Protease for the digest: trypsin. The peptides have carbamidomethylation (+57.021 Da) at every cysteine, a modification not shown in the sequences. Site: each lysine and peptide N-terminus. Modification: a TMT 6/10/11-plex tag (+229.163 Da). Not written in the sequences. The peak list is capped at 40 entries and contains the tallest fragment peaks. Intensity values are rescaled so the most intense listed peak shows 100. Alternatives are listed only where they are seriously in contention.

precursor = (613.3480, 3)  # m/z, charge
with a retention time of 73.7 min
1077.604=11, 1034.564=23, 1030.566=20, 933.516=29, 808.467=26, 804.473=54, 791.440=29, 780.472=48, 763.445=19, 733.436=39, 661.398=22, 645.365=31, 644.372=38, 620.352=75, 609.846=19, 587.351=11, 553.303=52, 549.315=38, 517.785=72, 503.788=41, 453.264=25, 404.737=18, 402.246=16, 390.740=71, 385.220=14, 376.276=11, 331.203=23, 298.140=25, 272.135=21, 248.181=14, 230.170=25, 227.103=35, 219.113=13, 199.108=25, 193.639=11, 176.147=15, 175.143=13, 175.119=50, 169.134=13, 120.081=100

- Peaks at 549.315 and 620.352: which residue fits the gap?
  Between the peaks lies a gap of 71.037, matching alanine (A), for which the residue mass is 71.037.

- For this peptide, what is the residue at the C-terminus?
  That is arginine (R).

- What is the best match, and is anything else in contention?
  RFAGFPEAIAFLNR
How sure: 0.99
Other possibilities: none

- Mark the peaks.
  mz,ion
120.081,immonium F
175.119,y1
193.639,b1++
199.108,int. PE-CO
219.113,int. FA
227.103,int. PE
230.170,whole tag
272.135,y2-NH3
298.140,int. PEA
331.203,b4++
385.220,y3-NH3
402.246,y3
404.737,b5++
453.264,b6++
517.785,b7++
549.315,y4
553.303,b8++
587.351,b3-NH3
609.846,b9++
620.352,y5
644.372,b4-NH3
645.365,b10++
661.398,b4
733.436,y6
780.472,a5
791.440,b5-NH3
804.473,y7
808.467,b5
933.516,y8
1030.566,y9
1034.564,b7

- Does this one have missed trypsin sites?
  1 found, after R1.

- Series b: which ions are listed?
  b1, b4, b5, b6, b7, b8, b9 and b10.

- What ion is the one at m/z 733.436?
  At m/z 733.436 the ion is y6, which denotes the last 6 residues (IAFLNR), charge 1+.